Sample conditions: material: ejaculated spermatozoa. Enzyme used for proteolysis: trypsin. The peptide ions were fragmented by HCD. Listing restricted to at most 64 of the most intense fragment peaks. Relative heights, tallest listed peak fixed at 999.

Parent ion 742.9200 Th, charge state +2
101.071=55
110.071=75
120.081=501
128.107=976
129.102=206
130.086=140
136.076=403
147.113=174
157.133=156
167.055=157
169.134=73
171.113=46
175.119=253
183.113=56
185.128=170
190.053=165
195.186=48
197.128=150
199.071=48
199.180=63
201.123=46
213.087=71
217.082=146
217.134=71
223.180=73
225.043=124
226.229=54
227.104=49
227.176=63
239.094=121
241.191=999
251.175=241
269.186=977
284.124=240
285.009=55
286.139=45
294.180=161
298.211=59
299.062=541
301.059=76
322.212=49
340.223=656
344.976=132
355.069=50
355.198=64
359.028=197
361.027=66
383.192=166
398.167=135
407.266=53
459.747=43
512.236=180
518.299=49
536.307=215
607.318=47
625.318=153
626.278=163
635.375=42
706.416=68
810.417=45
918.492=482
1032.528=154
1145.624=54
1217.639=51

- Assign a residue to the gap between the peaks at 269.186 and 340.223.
  The separation is 71.037, consistent with alanine (A) at residue mass 71.037.

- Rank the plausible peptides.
    [Acetyl]-LLALNPDAVELFK: 0.99

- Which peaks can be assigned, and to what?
  F immonium at 120.081; a1 at 128.107; y1-H2O at 129.102; y1-NH3 at 130.086; y1 at 147.113; int(LA-CO) at 157.133; int(AV) at 171.113; int(LA) at 185.128; int(PD) at 213.087; a2 at 241.191; b2-H2O at 251.175; b2 at 269.186; int(PDA) at 284.124; int(DAV) at 286.139; y2 at 294.180; int(LAL) at 298.211; b3-H2O at 322.212; b3 at 340.223; int(PDAV) at 383.192; int(NPDA) at 398.167; y3 at 407.266; y8²⁺ at 459.747; int(PDAVE) at 512.236; y4-H2O at 518.299; y4 at 536.307; int(PDAVEL) at 625.318; y5 at 635.375; y6 at 706.416; y8 at 918.492; y9 at 1032.528; y10 at 1145.624

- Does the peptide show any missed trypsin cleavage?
  None.

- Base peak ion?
  The peak at m/z 241.191 is the ion a2, which here means the first 2 residues (LL), charge 1+, minus CO.

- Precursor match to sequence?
  The expected m/z is 742.9216, making the error -2.1 ppm.

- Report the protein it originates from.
  Ubiquitin-associated domain-containing protein 1 (UBAC1, Q9BSL1), residues 166 to 178.